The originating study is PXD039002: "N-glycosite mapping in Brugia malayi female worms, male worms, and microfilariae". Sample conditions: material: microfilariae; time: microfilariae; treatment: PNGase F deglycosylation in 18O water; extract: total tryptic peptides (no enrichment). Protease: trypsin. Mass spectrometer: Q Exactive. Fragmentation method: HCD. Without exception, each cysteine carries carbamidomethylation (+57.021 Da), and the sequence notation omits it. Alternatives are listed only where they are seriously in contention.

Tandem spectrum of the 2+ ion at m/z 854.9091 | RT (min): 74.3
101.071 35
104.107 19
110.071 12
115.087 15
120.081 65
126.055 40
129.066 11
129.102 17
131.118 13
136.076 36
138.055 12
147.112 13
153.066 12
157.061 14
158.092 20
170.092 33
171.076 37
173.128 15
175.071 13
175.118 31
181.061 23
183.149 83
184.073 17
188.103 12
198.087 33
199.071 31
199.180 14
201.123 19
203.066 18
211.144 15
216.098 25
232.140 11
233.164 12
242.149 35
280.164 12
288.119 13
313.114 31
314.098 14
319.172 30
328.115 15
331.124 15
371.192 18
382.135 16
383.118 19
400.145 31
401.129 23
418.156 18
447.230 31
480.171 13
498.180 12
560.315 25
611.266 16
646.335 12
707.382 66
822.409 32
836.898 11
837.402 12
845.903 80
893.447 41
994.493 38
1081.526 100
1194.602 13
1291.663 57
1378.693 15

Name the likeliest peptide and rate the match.
QSDSPISTADFLQSGR - 99%

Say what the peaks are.
101.071 -> a1, 120.081 -> Imm-F, 158.092 -> y1-17, 173.128 -> internal IS-28, 175.071 -> internal SD-28, 175.118 -> y1, 183.149 -> internal PI-28, 188.103 -> a2, 198.087 -> b2-18, 199.071 -> b2-17, 201.123 -> internal IS, 203.066 -> internal SD, 211.144 -> internal PI, 216.098 -> b2, 232.140 -> y2, 242.149 -> internal LQ, 288.119 -> internal TAD, 313.114 -> b3-18, 314.098 -> b3-17, 319.172 -> y3, 331.124 -> b3, 400.145 -> b4-18, 401.129 -> b4-17, 418.156 -> b4, 447.230 -> y4, 498.180 -> b5-17, 560.315 -> y5, 611.266 -> b6-17, 646.335 -> y12^2+, 707.382 -> y6, 822.409 -> y7, 845.903 -> precursor-18^2+, 893.447 -> y8, 994.493 -> y9, 1081.526 -> y10, 1194.602 -> y11, 1291.663 -> y12, 1378.693 -> y13

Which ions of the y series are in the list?
y1, y2, y3, y4, y5, y6, y7, y8, y9, y10, y11, y12 and y13.

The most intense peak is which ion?
The peak at m/z 1081.526 is assigned to y10, which represents the last 10 residues (STADFLQSGR), charge 1+.

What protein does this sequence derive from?
Fructose-1,6-bisphosphatase isozyme 2 (bma-fbp-1, A0A0H5S425), residues 162 to 177.

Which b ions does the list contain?
b2, b3 and b4.